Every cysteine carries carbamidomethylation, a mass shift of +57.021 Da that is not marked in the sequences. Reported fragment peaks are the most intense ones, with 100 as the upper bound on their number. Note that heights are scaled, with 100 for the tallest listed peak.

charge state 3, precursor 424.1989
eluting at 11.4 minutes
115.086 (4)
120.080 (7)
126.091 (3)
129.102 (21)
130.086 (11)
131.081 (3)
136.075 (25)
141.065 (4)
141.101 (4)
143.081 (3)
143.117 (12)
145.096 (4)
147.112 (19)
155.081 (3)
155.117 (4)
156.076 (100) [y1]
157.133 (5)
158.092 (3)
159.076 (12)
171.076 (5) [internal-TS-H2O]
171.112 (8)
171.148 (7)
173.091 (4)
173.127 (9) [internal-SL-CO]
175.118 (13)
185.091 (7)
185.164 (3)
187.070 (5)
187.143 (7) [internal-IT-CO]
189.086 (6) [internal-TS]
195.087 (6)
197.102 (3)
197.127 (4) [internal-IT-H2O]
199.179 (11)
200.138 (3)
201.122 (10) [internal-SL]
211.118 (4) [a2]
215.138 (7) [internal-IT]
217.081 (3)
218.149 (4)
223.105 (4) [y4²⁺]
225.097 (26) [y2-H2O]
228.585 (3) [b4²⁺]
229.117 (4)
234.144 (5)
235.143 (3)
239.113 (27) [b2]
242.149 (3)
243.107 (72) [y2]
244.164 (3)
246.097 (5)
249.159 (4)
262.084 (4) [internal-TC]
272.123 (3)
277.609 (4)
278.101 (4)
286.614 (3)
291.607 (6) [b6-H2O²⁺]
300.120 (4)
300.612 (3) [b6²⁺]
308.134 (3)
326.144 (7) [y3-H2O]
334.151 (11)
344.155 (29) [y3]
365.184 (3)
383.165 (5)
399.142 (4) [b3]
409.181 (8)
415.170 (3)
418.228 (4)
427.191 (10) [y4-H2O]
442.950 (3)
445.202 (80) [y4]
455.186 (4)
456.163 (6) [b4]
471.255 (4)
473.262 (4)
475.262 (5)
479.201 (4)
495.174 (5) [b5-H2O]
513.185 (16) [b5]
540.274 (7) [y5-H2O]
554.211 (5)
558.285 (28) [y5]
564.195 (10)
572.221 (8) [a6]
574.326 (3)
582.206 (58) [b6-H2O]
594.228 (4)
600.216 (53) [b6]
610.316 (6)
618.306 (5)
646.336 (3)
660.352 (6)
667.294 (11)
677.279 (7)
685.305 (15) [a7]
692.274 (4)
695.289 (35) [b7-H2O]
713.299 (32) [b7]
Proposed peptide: HTCGGSLITTSH
Confidence in the match: confident, 99%
Alternatives: nothing close
Modified residues: only the fixed ones
Calculated mass: 1269.5772 Da
Neutral mass: 1269.575 Da
Termini: one end was not made by the enzyme
Stretches of unproven order: H1-T2

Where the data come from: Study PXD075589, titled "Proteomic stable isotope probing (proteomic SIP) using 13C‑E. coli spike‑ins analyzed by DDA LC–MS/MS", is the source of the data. Benchmarking of proteomic stable isotope probing: peptides from E. coli grown with defined 13C enrichment (2%, 5%, 50%) were spiked into mouse fecal microbiome peptides at 10:1 or 100:1 ratios, in triplicate. The aim was to assess detection and atom% quantification of labeled peptides in a complex community background. Digestion enzyme: trypsin. Acquired on Orbitrap Fusion with HCD.